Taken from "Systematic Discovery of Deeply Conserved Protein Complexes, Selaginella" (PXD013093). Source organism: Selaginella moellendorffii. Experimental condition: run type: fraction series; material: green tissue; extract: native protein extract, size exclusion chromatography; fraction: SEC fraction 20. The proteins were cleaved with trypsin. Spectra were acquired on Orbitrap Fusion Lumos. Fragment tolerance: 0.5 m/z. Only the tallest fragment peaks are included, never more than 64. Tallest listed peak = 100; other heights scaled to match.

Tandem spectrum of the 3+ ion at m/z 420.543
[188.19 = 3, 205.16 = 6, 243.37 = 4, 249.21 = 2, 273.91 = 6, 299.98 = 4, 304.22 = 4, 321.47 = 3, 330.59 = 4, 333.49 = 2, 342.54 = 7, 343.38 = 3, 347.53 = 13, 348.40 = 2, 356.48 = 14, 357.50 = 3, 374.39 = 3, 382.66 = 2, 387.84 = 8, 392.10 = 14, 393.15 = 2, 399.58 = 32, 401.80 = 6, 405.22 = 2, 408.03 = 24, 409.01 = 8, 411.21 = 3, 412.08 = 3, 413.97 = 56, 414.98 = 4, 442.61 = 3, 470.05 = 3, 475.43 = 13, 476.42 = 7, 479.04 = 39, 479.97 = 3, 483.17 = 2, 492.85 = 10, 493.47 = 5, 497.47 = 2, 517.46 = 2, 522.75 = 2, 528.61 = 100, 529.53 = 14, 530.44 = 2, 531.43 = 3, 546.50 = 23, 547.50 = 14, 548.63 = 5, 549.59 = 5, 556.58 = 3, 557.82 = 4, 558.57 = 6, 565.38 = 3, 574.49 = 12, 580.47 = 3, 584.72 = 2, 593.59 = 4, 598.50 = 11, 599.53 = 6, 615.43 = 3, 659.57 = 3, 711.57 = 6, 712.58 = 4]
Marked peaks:
| m/z | ion |
|---|---|
| 413.97 | y7²⁺ |
| 479.04 | y8²⁺ +E |
| 528.61 | y9²⁺ +V |
| 205.16 | b2 +GM(ox) |
| 304.22 | b3 +V |
| 546.50 | b5 +EL |
Rank 1: GM(ox)VELNDGRPR
Reliability: strong, 95%
Lower-ranked matches: none found
Matched intensity: 40% | Measured neutral mass: 1258.607 Da | Residues whose order the peaks leave open: G1-M2, N6-R11